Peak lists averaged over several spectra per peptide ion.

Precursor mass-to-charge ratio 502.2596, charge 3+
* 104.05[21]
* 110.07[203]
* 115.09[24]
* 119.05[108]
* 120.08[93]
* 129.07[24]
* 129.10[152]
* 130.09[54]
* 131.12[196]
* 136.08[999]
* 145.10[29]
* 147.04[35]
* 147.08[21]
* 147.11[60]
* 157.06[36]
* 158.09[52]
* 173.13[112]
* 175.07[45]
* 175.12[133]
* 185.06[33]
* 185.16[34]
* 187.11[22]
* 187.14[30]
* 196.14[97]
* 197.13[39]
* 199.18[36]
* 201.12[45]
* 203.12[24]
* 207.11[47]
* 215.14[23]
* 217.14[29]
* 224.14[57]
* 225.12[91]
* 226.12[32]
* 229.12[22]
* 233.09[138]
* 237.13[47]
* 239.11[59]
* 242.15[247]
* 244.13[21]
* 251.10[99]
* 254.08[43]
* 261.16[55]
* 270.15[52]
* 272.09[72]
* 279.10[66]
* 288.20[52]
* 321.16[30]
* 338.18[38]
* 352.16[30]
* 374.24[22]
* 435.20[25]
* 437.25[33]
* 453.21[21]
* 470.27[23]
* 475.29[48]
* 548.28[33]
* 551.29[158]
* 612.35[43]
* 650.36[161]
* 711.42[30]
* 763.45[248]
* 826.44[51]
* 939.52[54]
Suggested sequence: YDSSILDVHTLNK (99%)
Modified residues: none | Chemical formula: C66H105N17O23 | Explained intensity: 41% | Stretches of unproven order: Y1-D2, S3-I5
Assignments:
* 104.05[21] "?"
* 110.07[203] "imm H"
* 115.09[24] "?"
* 119.05[108] "?"
* 120.08[93] "?"
* 129.07[24] "?"
* 129.10[152] "y1-18"
* 130.09[54] "y1-17"
* 131.12[196] "?"
* 136.08[999] "imm Y"
* 145.10[29] "?"
* 147.04[35] "?"
* 147.08[21] "?"
* 147.11[60] "y1"
* 157.06[36] "?"
* 158.09[52] "?"
* 173.13[112] "?"
* 175.07[45] "?"
* 175.12[133] "?"
* 185.06[33] "?"
* 185.16[34] "?"
* 187.11[22] "?"
* 187.14[30] "?"
* 196.14[97] "?"
* 197.13[39] "?"
* 199.18[36] "?"
* 201.12[45] "?"
* 203.12[24] "?"
* 207.11[47] "?"
* 215.14[23] "?"
* 217.14[29] "?"
* 224.14[57] "?"
* 225.12[91] "?"
* 226.12[32] "?"
* 229.12[22] "?"
* 233.09[138] "?"
* 237.13[47] "?"
* 239.11[59] "?"
* 242.15[247] "?"
* 244.13[21] "y2-17"
* 251.10[99] "a2"
* 254.08[43] "?"
* 261.16[55] "y2"
* 270.15[52] "?"
* 272.09[72] "?"
* 279.10[66] "b2"
* 288.20[52] "?"
* 321.16[30] "?"
* 338.18[38] "internal-VHT"
* 352.16[30] "internal-DVH"
* 374.24[22] "y3"
* 435.20[25] "?"
* 437.25[33] "?"
* 453.21[21] "internal-DVHT"
* 470.27[23] "y8^2"
* 475.29[48] "y4"
* 548.28[33] "?"
* 551.29[158] "?"
* 612.35[43] "y5"
* 650.36[161] "?"
* 711.42[30] "y6"
* 763.45[248] "?"
* 826.44[51] "y7"
* 939.52[54] "y8"

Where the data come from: Taxon: Escherichia coli. These are HCD spectra.